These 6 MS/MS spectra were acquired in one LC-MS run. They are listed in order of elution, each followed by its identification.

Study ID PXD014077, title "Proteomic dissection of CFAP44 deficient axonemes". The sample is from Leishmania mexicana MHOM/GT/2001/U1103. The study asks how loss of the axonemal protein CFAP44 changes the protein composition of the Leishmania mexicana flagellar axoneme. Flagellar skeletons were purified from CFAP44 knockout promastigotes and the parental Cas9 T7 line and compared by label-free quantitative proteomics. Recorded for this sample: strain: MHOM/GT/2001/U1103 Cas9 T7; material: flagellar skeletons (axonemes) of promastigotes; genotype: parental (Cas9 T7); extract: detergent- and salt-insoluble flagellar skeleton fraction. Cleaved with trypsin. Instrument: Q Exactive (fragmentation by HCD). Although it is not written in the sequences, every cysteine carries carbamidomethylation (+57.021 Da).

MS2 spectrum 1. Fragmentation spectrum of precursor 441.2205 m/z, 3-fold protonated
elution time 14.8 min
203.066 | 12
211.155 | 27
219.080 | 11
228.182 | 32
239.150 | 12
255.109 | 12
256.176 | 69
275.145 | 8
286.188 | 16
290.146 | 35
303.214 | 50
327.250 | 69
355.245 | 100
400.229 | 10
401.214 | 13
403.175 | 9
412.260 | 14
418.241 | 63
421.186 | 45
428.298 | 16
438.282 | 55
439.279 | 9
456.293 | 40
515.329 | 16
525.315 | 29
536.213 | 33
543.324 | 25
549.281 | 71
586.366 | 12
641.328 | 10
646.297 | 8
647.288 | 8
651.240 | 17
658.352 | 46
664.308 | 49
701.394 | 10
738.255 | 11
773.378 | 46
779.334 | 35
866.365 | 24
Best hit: RVVTSDDMDRK [strong]
Elemental formula: C52H92N18O20S; Cleavages seen: 8 of 10; Protein match: EF-hand domain-containing family member C2 (LMXM_25_1460, E9AXM7); Measured neutral mass: 1320.640 Da; Residues whose order the peaks leave open: R1-V2, R10-K11
Fragment ions:
ion	m/z
SD internal	203.066
a2+	228.182
b2-NH3+	239.150
b2+	256.176
y4++	275.145
y2-NH3+	286.188
y2+	303.214
a3+	327.250
b3+	355.245
y3-H2O+	400.229
y3-NH3+	401.214
MDR internal	403.175
y3+	418.241
a4+	428.298
b4-H2O+	438.282
b4+	456.293
a5+	515.329
b5-H2O+	525.315
b5+	543.324
y4+	549.281
b6-NH3+	641.328
y5-H2O+	646.297
y5-NH3+	647.288
b6+	658.352
y5+	664.308
b7+	773.378
y6+	779.334
y7+	866.365

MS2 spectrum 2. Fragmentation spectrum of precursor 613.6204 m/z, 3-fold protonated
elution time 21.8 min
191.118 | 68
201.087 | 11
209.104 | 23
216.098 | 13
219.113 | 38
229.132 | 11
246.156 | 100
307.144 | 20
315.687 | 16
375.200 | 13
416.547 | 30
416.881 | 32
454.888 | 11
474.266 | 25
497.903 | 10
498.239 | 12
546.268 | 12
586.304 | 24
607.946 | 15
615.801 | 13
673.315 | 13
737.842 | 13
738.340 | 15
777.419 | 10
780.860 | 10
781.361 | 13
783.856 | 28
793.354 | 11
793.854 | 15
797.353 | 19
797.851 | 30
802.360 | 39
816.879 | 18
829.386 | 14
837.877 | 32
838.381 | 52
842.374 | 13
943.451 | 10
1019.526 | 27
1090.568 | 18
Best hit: FAEEDRMNSERVEAR [strong]
Elemental formula: C74H119N25O28S; Cleavages seen: 7 of 14; Protein match: Heat shock 70 kDa protein (LMXM_26_1240, E9AYA3); Measured neutral mass: 1837.839 Da; Residues whose order the peaks leave open: F1-A2, E4-R6, M7-E10, A14-R15
Fragment ions:
ion	m/z
a2+	191.118
AE internal	201.087
b2+	219.113
y2-NH3+	229.132
y2+	246.156
y5++	315.687
y3+	375.200
y4+	474.266
y12+++	497.903
y12+++ isotope	498.239
y9++	546.268
p-NH3+++	607.946
y10-NH3++	615.801
y11-NH3++	673.315
y12-NH3++	737.842
y12-NH3++ isotope	738.340
b13++	797.353
b13++ isotope	797.851
y13-NH3++	802.360
y14-NH3++	837.877
y14-NH3++ isotope	838.381
y8-NH3+	943.451

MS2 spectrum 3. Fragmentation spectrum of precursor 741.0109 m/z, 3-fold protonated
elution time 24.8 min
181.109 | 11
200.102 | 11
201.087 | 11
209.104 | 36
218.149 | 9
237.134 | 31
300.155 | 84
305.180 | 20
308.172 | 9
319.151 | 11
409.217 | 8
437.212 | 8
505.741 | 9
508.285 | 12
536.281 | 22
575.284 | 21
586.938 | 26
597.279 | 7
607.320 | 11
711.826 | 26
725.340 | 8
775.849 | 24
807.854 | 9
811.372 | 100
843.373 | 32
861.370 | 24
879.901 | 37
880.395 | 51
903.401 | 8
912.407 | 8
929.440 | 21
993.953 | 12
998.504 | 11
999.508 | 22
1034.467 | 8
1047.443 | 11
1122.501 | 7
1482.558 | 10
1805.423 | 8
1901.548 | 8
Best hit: VAEVHAQAM[Oxidation]EEERQYMQR [strong]
Elemental formula: C91H145N29O32S2; Cleavages seen: 6 of 17; Protein match: Trichohyalin-plectin-homology domain-containing protein (LMXM_36_4910, E9ATS5); Measured neutral mass: 2220.011 Da; Residues whose order the peaks leave open: V1-E3, V4-H5, Q7-E11, E12-R13, Y15-R18
Fragment ions:
ion	m/z
b3+	300.155
VHA internal	308.172
AEVH internal	437.212
y7++	505.741
a5+	508.285
b5+	536.281
y4+	597.279
b6+	607.320
y5+	725.340
y12-CH4SO++	775.849
y12++	807.854
y13-CH4SO++	811.372
y13++	843.373
y8-NH3+	1122.501

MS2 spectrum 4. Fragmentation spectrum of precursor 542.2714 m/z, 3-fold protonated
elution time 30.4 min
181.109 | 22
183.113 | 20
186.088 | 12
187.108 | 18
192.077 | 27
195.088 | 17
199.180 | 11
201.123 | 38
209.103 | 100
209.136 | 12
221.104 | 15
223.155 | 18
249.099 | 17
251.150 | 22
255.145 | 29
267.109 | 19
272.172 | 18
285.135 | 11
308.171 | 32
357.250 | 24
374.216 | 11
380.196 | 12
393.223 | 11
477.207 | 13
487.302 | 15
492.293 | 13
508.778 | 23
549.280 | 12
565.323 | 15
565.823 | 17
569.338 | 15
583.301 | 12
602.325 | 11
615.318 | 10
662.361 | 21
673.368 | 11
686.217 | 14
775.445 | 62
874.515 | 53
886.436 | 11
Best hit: HLAAVEESDADLAQR [strong]
Elemental formula: C67H109N21O26; Cleavages seen: 7 of 14; Protein match: Paraflagellar rod protein (LMXM_07_0310, E9AL41); Measured neutral mass: 1623.792 Da; Residues whose order the peaks leave open: H1-L2, E6-D9, A13-R15
Fragment ions:
ion	m/z
a2+	223.155
b2+	251.150
y3+	374.216
b4+	393.223
y4+	487.302
b5+	492.293
y5+	602.325
y6+	673.368

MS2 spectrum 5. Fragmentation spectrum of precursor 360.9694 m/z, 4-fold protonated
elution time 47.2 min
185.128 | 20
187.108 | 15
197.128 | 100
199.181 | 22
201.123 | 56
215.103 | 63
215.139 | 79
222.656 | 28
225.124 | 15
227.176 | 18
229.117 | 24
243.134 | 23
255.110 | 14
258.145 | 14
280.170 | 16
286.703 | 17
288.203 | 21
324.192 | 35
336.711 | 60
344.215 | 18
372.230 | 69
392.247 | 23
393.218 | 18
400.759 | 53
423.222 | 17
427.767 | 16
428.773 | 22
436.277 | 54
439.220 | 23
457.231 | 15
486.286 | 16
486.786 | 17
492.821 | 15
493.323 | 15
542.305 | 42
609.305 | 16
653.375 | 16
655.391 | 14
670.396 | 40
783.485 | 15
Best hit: EIVDLALDRIRK [very strong]
Elemental formula: C63H113N19O19; Cleavages seen: 6 of 11; Measured neutral mass: 1439.848 Da; Residues whose order the peaks leave open: E1-I2, V3-D4, R9-K12
Fragment ions:
ion	m/z
a2+	215.139
b2-H2O+	225.124
b2+	243.134
y4++	286.703
b3-H2O+	324.192
y5++	344.215
y6-NH3++	392.247
y6++	400.759
y7-NH3++	427.767
y7++	436.277
b4-H2O+	439.220
b4+	457.231
y8++	492.821
y8++ isotope	493.323
y5-NH3+	670.396
y6-NH3+	783.485

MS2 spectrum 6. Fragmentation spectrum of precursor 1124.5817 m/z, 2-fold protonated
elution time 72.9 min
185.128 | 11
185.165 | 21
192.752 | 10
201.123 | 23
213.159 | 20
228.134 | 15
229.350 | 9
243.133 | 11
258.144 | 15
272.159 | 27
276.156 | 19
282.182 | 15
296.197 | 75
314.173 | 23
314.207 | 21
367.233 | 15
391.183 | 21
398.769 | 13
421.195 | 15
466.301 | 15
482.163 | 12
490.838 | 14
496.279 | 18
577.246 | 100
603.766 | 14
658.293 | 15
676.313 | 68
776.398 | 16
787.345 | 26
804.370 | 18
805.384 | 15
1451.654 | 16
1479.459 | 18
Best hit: IVTVALEAVQCFLQVGEDEK [strong]
Elemental formula: C99H162N24O33S; Cleavages seen: 7 of 19; Protein match: Importin subunit alpha (LMXM_29_1120, E9B0P1); Measured neutral mass: 2247.149 Da; Residues whose order the peaks leave open: I1-V2, V4-L13, G16-E17, E19-K20
Fragment ions:
ion	m/z
AL internal	185.128
a2+	185.165
VT internal	201.123
b2+	213.159
VQ internal	228.134
LE internal	243.133
y2-H2O+	258.144
TVA internal	272.159
y2+	276.156
b3-H2O+	296.197
ALE internal	314.173
b3+	314.207
y3+	391.183
b5-H2O+	466.301
y5+	577.246
y10-H2O++	603.766
y6-H2O+	658.293
y6+	676.313
y7-NH3+	787.345
y7+	804.370